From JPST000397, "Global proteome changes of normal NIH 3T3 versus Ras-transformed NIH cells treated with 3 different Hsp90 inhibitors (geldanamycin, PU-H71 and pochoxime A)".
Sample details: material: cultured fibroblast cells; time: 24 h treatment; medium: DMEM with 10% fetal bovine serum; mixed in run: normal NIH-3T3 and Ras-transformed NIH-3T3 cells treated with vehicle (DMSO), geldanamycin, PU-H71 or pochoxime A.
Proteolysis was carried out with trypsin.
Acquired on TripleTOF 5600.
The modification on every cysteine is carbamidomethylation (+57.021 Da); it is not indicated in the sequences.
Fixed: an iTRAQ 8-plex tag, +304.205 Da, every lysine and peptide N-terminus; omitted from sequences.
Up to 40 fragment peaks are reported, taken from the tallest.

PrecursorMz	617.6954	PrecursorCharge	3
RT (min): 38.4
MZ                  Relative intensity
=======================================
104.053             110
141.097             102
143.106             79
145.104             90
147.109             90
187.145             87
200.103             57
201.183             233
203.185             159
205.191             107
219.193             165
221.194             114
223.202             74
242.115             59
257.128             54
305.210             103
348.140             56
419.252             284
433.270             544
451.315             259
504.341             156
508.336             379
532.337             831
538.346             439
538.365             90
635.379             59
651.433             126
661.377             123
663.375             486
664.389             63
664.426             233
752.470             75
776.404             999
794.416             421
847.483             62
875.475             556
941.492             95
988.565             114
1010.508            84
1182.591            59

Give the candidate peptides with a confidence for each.
1. NIEDVIAQGVGK	high, 99%

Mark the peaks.
* 200.103 = internal-AQ
* 305.210 = whole tag
* 419.252 = b1
* 451.315 = y1
* 504.341 = a2
* 508.336 = y2
* 532.337 = b2
* 538.346 = y8^2+
* 661.377 = b3
* 664.426 = y4
* 776.404 = b4
* 847.483 = a5
* 875.475 = b5
* 988.565 = b6